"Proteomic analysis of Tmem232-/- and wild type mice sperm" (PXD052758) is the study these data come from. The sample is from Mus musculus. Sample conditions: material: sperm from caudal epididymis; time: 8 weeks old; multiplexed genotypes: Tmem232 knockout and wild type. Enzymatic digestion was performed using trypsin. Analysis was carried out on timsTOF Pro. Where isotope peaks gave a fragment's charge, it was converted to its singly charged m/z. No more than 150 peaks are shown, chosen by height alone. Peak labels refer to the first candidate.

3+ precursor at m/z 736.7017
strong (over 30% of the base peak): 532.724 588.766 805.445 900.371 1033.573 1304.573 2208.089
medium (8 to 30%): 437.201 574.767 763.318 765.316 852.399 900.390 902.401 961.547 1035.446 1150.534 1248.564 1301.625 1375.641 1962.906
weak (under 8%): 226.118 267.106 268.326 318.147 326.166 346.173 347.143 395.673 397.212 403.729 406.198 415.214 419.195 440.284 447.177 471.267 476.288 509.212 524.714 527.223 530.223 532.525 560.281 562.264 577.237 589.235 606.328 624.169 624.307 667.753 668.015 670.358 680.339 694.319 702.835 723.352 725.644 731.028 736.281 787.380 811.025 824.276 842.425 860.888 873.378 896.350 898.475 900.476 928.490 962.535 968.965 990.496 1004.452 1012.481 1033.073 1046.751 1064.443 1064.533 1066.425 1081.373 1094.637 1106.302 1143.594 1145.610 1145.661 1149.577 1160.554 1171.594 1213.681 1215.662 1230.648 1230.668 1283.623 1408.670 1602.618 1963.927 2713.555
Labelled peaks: 805.445: y7, 961.547: y9 +GV, 1145.661: y11 +IA, 763.318: b6, 900.371: b7 +H, 588.766: b9 2+ +YI, 1304.573: b11 +AG, 860.888: b15 2+, 1962.906: b17 +EL, 852.399: b15-NH3 2+, 731.028: precursor-NH3 3+, 2208.089: precursor, 318.147: internal-PYG, 527.223: internal-YPEH
Best match: GRC[Carbamidomethyl]YPEHYIAGVPYGELVK
Confidence: very high, 99%
Other contenders: none in contention
PTMs: carbamidomethylation on C3; Calculated mass: 2207.0834 Da; Precursor error: -0.0 ppm; Explained intensity: 42%; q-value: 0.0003; Source protein: Inactive ribonuclease-like protein 9 (Rnase9, P60154); Residues: 91-109